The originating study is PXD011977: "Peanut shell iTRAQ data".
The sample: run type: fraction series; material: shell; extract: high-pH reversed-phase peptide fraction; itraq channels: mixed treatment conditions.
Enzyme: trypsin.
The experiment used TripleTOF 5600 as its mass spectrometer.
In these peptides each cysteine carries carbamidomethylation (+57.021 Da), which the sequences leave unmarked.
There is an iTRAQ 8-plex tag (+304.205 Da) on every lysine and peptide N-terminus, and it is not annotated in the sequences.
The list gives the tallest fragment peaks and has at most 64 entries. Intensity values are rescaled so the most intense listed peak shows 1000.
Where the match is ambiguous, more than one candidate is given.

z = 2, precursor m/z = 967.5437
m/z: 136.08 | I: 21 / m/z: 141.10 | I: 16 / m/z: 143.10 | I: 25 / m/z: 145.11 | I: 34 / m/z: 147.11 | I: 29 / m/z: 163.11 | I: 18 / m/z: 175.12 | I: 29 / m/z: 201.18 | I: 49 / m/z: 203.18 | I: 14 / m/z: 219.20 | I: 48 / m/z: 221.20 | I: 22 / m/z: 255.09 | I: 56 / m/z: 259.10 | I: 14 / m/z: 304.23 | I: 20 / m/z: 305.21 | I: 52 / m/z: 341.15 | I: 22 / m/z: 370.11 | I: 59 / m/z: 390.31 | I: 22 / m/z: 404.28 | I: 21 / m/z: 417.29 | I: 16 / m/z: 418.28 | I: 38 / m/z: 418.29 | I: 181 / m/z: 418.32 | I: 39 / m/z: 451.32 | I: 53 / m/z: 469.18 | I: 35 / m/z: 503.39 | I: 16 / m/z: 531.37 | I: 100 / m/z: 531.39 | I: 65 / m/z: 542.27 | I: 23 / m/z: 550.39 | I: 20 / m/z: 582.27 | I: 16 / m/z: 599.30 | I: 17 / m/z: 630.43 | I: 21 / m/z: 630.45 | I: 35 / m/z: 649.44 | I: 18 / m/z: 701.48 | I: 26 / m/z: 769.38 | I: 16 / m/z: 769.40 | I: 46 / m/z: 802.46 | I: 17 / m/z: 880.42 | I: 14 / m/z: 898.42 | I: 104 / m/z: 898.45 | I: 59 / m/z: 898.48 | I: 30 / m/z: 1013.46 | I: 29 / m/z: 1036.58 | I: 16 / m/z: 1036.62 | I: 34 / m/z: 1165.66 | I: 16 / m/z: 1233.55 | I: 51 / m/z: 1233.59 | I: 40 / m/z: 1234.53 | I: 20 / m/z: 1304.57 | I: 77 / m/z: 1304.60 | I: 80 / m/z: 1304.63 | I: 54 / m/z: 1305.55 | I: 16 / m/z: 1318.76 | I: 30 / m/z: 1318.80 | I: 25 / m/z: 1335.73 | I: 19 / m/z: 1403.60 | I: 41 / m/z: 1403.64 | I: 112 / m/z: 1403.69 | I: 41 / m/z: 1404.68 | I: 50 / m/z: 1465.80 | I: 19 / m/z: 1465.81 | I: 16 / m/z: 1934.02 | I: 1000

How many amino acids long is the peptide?
15 residues long.

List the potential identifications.
LIVAGYDEGIGGYFR
Confidence in the match: confident, 99%

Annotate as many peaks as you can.
1934.02,parent
418.29,b1
1403.64,y13
1304.60,y12
531.39,b2
898.45,y8
305.21,cleaved tag
1233.55,y11
769.40,y7
630.45,b3
1013.46,y9
701.48,b4
542.27,y4
136.08,imm Y
1335.73,b10
599.30,y5
503.39,a2
1036.58,b7
582.27,y5-17
1165.66,b8
880.42,y8-18

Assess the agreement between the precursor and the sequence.
The computed m/z is 967.5199; the error is therefore +24.6 ppm.

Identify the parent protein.
Uncharacterized protein (Ahy_A01g004182, A0A445EVJ7), residues 139 to 153 (other genes whose proteins hold it: 1).

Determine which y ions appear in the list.
y4, y5, y7, y8, y9, y11, y12 and y13.